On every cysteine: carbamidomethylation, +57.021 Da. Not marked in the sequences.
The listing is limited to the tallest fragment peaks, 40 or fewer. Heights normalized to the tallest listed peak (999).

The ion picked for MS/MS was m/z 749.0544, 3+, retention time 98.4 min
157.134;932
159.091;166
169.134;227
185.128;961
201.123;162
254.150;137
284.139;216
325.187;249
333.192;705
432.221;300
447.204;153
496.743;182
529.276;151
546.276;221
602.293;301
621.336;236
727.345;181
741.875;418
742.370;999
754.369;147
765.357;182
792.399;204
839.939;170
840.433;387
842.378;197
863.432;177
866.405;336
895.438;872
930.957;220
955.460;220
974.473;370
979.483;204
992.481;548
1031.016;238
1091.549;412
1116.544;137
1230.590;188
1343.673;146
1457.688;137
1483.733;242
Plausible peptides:
  ALLSAPWYLNHITYGPDWK (prob. 0.99)
Elemental formula: C109H153N25O27; Mass error: +2.0 ppm; Explained intensity: 51%; Bond coverage: 12 of 18; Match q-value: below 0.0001; From protein: Beta-hexosaminidase subunit alpha (HEXA, Q0V8R6); Protein's organism: Bos taurus
Peak assignments: 185.128 b2; 157.134 a2; 895.438 y14++; 333.192 y2; 974.473 y16++; 866.405 y7; 602.293 y5; 1031.016 y17++; 930.957 y15++; 284.139 PW internal; 979.483 y8; 1230.590 y10; 765.357 y6; 159.091 W immonium; 201.123 LS internal; 447.204 PWY internal; 1343.673 y11; 1116.544 y9
Probable co-eluting peptide: HIADLAGNAEVILPVPAFNVINGGSHAGNK (4+, m/z 749.65): 621.336 b6; 727.345 y8; 792.399 b8; 863.432 b9; 992.481 b10; 1091.549 b11

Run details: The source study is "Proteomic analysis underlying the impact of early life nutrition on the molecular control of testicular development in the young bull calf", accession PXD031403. Sample organism: Bos taurus. Conditions of this sample: material: testes parenchyma. Cleavage enzyme: trypsin. Note that the data were acquired on Q Exactive with HCD fragmentation.